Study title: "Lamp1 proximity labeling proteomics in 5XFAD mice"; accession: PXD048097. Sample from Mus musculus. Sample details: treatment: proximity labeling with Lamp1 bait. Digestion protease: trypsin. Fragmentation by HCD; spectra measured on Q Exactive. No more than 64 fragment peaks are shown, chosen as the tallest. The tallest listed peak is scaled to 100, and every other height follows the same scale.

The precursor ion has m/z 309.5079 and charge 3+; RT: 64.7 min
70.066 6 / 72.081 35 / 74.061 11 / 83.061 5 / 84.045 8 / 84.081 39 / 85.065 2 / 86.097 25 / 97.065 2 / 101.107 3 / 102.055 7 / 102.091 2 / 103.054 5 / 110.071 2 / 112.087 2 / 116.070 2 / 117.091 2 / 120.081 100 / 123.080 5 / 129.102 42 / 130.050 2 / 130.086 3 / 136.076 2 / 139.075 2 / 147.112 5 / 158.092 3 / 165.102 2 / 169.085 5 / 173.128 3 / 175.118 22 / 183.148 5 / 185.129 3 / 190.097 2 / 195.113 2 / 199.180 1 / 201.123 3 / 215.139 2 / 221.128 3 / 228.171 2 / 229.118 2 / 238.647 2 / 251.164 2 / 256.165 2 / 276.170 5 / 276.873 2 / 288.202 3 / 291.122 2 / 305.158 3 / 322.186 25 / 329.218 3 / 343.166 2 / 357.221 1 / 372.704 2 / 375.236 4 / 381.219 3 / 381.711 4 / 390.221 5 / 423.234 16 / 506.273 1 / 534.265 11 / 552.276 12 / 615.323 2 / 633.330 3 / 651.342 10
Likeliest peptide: FKVETFR
Confidence: 0.99
PTMs: none | Bond coverage: 6 of 6
Fragment matches: 120.081 is imm F | 84.081 is imm K-17 | 72.081 is imm V | 322.186 is y2 | 175.118 is y1 | 423.234 is y3 | 552.276 is y4 | 534.265 is y4-18 | 74.061 is imm T | 651.342 is y5 | 84.045 is imm E-18 | 102.055 is imm E | 276.170 is b2 | 390.221 is y6^2 | 381.711 is y6-17^2 | 375.236 is b3 | 158.092 is y1-17 | 381.219 is y6-18^2 | 633.330 is y5-18 | 305.158 is y2-17 | 201.123 is int. VE-28 | 101.107 is imm K | 112.087 is imm R-17 | 228.171 is int. KV | 229.118 is int. VE